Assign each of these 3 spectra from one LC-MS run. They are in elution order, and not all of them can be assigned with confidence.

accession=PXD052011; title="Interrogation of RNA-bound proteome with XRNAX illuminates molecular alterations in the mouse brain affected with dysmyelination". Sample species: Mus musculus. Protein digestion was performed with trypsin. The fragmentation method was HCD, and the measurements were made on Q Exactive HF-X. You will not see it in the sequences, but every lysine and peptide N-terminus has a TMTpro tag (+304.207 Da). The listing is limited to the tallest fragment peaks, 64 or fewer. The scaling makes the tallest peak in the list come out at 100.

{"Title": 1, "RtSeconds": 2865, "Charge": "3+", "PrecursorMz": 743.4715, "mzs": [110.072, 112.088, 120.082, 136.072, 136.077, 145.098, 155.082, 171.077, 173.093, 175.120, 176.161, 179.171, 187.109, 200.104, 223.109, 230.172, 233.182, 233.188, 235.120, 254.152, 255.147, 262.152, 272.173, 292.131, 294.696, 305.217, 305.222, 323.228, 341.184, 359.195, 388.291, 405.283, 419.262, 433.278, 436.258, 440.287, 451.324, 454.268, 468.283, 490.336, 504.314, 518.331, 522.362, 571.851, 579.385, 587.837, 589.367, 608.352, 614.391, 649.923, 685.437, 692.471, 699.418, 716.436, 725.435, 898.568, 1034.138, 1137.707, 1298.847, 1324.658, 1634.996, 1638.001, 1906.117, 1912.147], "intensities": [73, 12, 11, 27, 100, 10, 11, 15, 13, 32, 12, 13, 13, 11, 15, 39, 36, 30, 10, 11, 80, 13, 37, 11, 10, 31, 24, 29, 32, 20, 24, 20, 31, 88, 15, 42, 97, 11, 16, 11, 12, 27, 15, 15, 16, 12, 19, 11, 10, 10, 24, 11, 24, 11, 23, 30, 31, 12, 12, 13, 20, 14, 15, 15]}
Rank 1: QPSVTISSKIQK
Certainty: 85%
Not ruled out: -
Cleavages seen: 6 of 11
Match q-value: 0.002
Order not fixed by the main ion series: P2-V4, T5-I6, S7-K9
Matched peaks: 305.217 intact tag | 405.283 a1+ | 433.278 b1+ | 451.324 y1+ | 579.385 y2+ | 589.367 a3+ | 649.923 y6++ | 692.471 y3+ | 699.418 b4-NH3+ | 716.436 b4+ | 898.568 y11++ | 1298.847 y6+

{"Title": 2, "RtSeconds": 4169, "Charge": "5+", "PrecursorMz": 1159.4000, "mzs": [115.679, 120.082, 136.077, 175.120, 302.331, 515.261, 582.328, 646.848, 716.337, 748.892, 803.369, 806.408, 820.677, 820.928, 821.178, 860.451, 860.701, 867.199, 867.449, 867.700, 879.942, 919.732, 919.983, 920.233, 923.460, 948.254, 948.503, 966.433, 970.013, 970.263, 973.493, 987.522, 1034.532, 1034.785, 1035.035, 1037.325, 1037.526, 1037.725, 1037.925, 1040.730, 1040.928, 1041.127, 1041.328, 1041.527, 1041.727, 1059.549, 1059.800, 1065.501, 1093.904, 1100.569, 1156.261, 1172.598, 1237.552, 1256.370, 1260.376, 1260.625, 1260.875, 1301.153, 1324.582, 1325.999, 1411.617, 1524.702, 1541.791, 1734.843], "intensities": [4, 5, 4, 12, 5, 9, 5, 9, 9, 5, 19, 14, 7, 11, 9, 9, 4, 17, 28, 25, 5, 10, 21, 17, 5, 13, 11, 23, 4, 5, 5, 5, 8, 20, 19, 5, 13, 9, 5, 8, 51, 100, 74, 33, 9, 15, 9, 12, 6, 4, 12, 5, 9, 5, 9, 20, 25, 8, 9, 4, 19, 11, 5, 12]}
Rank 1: no reliable match

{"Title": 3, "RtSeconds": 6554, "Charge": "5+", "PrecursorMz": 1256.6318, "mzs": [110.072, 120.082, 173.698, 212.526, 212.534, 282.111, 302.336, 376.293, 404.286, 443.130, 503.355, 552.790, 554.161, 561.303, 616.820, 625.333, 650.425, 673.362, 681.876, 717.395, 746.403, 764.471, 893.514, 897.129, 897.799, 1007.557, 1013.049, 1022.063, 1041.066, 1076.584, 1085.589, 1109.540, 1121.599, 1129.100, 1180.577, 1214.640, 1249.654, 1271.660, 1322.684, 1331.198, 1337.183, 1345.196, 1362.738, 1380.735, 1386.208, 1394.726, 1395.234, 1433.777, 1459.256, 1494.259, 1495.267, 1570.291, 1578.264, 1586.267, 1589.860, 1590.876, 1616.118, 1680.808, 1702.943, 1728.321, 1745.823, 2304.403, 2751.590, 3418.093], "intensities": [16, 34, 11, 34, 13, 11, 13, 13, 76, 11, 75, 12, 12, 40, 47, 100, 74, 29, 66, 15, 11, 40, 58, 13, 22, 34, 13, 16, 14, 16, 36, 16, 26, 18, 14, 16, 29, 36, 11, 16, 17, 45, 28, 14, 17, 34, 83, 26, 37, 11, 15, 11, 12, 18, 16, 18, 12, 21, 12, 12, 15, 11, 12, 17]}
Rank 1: unassigned